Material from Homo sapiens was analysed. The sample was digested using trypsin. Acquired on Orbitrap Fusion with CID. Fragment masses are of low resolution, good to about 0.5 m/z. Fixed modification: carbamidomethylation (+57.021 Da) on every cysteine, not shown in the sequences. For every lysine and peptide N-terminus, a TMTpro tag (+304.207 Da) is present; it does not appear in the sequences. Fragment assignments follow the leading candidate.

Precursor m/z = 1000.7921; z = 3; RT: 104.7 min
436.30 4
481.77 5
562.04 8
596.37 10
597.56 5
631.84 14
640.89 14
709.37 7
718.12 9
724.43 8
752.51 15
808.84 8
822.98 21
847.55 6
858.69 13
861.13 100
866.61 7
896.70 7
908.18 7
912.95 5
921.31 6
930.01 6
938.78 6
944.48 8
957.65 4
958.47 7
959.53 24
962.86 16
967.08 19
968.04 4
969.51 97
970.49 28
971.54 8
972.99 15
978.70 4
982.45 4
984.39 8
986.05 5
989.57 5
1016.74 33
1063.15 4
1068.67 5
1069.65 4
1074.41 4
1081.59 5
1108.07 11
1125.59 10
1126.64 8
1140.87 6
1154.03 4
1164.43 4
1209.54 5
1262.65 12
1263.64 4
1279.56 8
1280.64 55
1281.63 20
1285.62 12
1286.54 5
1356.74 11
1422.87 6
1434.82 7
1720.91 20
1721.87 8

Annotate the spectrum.
y_5 = 709.37; y_7 = 969.51; y_9 = 1125.59; y_10 = 1285.62; y_11 = 1356.74; y_15 = 1720.91; y_15^2 = 861.13; y_16^2 = 896.70; b_4 = 847.55; b_5^2 = 481.77; b_6^2 = 562.04; b_7 = 1209.54; b_8 = 1280.64; b_8^2 = 640.89; b_10 = 1434.82; b_10^2 = 718.12; b_12^2 = 822.98; b_13^2 = 858.69; b_14^2 = 938.78; b_15^2 = 967.08; b_16^2 = 1016.74; b_5-H2O = 944.48; b_7-H2O^2 = 596.37; b_8-H2O = 1262.65; b_8-H2O^2 = 631.84; y_7 iso1 = 970.49; y_9 iso1 = 1126.64; b_8 iso1 = 1281.63; y_10 iso1 = 1286.54; y_15 iso1 = 1721.87

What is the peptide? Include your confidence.
NQYHDCSAPGPLACGVPYTCCIR
Certainty: 99%

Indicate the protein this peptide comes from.
Tetraspanin-15 (TSPAN15, O95858), residues 166 to 188.